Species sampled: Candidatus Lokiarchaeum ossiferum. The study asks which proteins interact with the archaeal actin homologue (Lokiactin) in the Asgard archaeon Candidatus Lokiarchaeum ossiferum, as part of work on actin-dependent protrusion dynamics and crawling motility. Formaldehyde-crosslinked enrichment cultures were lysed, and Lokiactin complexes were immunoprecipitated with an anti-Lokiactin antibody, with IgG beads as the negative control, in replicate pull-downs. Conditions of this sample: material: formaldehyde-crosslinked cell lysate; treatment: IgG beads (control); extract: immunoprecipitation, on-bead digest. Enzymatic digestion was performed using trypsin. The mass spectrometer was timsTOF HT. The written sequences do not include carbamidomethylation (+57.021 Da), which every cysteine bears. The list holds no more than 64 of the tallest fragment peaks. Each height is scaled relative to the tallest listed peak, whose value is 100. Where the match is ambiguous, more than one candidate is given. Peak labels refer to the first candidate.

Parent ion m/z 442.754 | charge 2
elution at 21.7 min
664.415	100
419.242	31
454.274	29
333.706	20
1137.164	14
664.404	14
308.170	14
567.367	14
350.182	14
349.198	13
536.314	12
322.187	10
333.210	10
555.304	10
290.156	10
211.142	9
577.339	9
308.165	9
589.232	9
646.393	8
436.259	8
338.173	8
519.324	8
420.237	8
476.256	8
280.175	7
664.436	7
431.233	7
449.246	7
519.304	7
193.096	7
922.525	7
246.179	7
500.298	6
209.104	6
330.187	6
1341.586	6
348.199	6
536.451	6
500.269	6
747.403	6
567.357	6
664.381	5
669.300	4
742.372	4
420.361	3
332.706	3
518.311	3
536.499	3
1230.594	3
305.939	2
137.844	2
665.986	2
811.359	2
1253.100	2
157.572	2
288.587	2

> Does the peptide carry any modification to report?
No, none.

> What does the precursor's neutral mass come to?
883.493 Da [(m/z − 1.00728) × 2].

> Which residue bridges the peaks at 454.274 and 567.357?
Spacing 113.083 -> leucine or isoleucine (L/I), residue mass 113.084.

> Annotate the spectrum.
y2: 246.179
y4: 454.274
y5: 567.357
y6: 664.415
y6++: 332.706
b4: 431.233
a2: 193.096
int. HAV: 308.170
int. IHA: 322.187
int. PIH: 348.199

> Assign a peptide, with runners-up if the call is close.
GYPIHAVK
P(correct): 90%

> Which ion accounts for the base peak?
The peak at m/z 664.415 is the ion y6, which here means the last 6 residues (PIHAVK), charge 1+.

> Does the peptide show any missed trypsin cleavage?
Zero missed sites.